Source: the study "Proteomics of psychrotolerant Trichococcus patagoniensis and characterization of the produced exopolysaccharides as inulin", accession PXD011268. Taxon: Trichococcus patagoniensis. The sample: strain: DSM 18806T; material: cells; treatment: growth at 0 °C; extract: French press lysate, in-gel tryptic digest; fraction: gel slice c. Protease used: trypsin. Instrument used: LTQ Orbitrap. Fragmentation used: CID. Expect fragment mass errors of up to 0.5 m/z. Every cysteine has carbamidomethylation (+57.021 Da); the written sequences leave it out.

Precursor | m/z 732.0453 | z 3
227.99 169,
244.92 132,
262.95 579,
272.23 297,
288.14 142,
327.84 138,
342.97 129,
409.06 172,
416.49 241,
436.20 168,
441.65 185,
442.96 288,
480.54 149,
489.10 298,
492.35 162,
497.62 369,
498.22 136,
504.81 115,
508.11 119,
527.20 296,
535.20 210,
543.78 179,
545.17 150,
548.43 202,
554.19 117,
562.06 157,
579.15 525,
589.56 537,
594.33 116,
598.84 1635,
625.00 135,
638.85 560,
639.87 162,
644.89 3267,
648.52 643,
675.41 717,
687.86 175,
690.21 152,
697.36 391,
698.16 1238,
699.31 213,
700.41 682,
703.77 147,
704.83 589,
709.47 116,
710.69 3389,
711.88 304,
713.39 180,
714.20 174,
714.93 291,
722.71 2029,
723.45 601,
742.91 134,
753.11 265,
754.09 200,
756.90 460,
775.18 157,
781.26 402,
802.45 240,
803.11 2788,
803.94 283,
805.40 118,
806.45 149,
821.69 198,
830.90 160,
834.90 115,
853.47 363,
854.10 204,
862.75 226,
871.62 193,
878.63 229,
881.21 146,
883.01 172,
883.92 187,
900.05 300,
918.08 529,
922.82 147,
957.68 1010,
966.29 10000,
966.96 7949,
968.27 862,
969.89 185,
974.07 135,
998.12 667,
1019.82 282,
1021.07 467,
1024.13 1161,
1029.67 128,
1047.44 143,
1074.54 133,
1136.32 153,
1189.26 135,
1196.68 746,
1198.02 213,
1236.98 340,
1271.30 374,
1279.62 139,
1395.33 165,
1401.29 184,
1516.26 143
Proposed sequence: M(+15.99)DPETPLVVPEVNPEDLRK
Estimated probability: 99%
Other contenders: -
Calculated monoisotopic mass: 2193.0987 Da; Mass error: +7.0 ppm; Protein match: Aspartate-semialdehyde dehydrogenase (asd, A0A2T5IRF1); Location: 102-120; Neutral mass: 2193.114 Da
What each peak is:
| m/z | ion |
|---|---|
| 966.29 | y17++ |
| 710.69 | b13-H2O++ |
| 644.89 | y17+++ |
| 803.11 | y14++ |
| 598.84 | y10++ |
| 698.16 | y12++ |
| 1024.13 | y18++ |
| 957.68 | y17-H2O++ |
| 1196.68 | y10 |
| 648.52 | y11++ |
| 262.95 | b2 |
| 918.08 | y16++ |
| 489.10 | b4 |
| 548.43 | b10++ |